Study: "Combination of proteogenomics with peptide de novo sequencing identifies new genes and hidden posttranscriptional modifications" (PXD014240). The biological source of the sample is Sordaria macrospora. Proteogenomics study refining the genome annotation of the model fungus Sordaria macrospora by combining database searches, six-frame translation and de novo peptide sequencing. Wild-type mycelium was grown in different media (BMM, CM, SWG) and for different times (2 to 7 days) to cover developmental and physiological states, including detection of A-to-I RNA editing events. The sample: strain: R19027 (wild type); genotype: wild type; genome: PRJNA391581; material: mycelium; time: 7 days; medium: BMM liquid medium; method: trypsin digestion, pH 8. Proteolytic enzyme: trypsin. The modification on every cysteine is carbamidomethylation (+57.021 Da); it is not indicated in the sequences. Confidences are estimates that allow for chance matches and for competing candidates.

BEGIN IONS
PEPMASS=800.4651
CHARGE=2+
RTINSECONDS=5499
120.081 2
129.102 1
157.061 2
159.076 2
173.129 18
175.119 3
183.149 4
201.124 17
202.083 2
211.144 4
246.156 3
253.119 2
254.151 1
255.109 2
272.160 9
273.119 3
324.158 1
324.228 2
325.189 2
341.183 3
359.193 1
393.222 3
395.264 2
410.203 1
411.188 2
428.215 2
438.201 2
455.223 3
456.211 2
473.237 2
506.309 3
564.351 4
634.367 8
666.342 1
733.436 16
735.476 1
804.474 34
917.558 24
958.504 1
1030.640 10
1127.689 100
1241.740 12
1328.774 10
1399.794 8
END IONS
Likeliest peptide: SIASNPLLAVQLFAR (confidence 99%)
Mods: none
Formula: C73H122N20O20
Explained intensity: 95%
Bond coverage: 13 of 14
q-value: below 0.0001
Protein match: Alkaline phosphatase (SMACR_01952, A0A8S8ZLL2)
Protein positions: 472-486
Organism: Sordaria macrospora
Marked peaks:
1127.689 y10
804.474 y7
917.558 y8
173.129 a2
201.124 b2
733.436 y6
1241.740 y11
1030.640 y9
1328.774 y12
272.160 b3
634.367 y5
1399.794 y13
211.144 internal-PL
564.351 y10++
183.149 internal-PL-CO
393.222 y3
341.183 b4-H2O
506.309 y4
455.223 b5-H2O
175.119 y1
273.119 internal-ASN
246.156 y2
159.076 internal-AS
324.228 internal-PLL
456.211 b5-NH3
473.237 b5
202.083 internal-SN
325.189 internal-NPL
395.264 internal-PLLA
120.081 imm(F)
255.109 internal-ASN-H2O
254.151 b3-H2O
666.342 b7-NH3
359.193 b4